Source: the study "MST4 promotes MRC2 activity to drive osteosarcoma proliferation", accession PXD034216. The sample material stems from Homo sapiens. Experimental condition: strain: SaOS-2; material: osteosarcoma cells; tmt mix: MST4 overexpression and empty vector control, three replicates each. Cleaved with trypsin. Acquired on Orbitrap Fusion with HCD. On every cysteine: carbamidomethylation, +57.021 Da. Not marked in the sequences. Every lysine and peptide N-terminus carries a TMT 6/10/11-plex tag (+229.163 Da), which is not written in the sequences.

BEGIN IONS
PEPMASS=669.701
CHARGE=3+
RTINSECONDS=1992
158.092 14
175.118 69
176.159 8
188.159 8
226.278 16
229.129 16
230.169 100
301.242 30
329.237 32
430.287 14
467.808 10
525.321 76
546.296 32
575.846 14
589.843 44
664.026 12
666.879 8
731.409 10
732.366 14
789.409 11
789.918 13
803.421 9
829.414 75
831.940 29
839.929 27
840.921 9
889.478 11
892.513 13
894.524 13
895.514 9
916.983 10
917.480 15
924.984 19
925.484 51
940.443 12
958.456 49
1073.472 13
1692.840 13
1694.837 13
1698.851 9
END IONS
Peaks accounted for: y1-NH3 158.092; y1 175.118; y2-NH3 229.129; intact tag 230.169; a1 301.242; b1 329.237; b2 430.287; b4++ 467.808; b5++ 525.321; y6 546.296; b6++ 589.843; p-NH3+++ 664.026; b8++ 666.879; b9++ 731.409; y8 732.366; y13++ 789.409; y13++ isotope 789.918; b11++ 803.421; y9 829.414; b12++ 831.940; y14++ 839.929; b14++ 916.983; b14++ isotope 917.480; y10-H2O 940.443; y10 958.456; y11 1073.472
Best hit: VTFKDEPGEGSGVAR
Confidence: 99%
Modified residues: only the fixed ones
Formula: C82[13C]8H145N21[15N]2O28
Share of listed intensity explained: 78%
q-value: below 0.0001
Organism: Homo sapiens
Measured neutral mass: 2006.081 Da
Order taken from the database: F3-K4, G10-S11, V13-A14